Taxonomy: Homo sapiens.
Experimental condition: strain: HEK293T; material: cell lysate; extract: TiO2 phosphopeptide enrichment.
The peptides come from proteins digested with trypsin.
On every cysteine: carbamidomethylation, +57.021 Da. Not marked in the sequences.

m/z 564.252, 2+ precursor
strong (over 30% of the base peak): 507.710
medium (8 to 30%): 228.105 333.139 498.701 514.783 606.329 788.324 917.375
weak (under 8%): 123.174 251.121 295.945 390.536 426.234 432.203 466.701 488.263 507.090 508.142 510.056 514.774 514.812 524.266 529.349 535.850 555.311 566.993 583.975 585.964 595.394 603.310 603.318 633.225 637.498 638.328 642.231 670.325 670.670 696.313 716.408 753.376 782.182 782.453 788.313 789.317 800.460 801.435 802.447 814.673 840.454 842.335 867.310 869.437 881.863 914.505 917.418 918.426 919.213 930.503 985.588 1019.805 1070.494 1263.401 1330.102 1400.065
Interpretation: LPEY(ph)ICPR
Probability: 0.90
Formula: C47H75N12O16PS
Monoisotopic mass: 1126.4882 Da
Matched intensity: 35%
From protein: E3 ubiquitin-protein ligase RNF115 (RNF115, Q9Y4L5)
Position in protein: 33-40
Taxon: Homo sapiens
Measured neutral mass: 1126.489 Da
Interpreted peaks: 432.203 y3 | 788.313 y5 | 917.375 y6 | 507.710 y7++ | 696.313 b5 | 498.701 y7-H2O++